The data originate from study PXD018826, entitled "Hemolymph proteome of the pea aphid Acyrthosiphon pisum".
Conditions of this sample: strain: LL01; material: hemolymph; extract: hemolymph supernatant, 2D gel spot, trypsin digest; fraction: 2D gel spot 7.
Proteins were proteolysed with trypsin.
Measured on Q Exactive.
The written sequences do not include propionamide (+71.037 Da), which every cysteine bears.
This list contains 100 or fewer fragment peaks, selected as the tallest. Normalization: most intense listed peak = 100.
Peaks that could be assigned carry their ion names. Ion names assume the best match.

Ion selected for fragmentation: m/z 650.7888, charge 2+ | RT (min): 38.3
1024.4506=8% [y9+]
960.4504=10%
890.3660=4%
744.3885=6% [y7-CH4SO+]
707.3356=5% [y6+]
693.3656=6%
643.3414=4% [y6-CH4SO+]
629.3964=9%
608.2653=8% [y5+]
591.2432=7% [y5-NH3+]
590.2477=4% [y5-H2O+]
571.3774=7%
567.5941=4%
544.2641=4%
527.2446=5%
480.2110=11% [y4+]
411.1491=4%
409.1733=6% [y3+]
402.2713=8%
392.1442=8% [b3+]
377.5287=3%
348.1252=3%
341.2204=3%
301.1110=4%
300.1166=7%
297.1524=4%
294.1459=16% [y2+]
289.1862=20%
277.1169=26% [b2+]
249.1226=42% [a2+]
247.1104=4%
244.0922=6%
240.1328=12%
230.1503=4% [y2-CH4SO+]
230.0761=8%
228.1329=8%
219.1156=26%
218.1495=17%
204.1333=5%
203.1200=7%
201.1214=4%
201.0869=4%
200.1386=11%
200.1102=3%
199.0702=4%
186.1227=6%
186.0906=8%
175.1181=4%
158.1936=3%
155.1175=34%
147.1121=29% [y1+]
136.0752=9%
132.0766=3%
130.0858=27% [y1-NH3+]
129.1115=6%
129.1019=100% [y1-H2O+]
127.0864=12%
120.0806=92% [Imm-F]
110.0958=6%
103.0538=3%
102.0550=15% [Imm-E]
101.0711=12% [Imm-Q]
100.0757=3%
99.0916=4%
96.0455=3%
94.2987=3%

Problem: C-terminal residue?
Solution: It is lysine (K).

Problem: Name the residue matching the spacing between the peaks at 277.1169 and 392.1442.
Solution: Observed difference: 115.0273. Matching residue: aspartate (D). Residue mass: 115.0269.

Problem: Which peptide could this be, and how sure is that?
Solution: FEDTTVQADM(ox)K (confidence 0.99)

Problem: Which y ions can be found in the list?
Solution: y1, y2, y3, y4, y5, y6 and y9.

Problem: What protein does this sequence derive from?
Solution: Heat shock 70 kDa protein cognate 4 (A0A8R2A6W2), residues 79 to 89.

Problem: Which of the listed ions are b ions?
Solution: b2 and b3.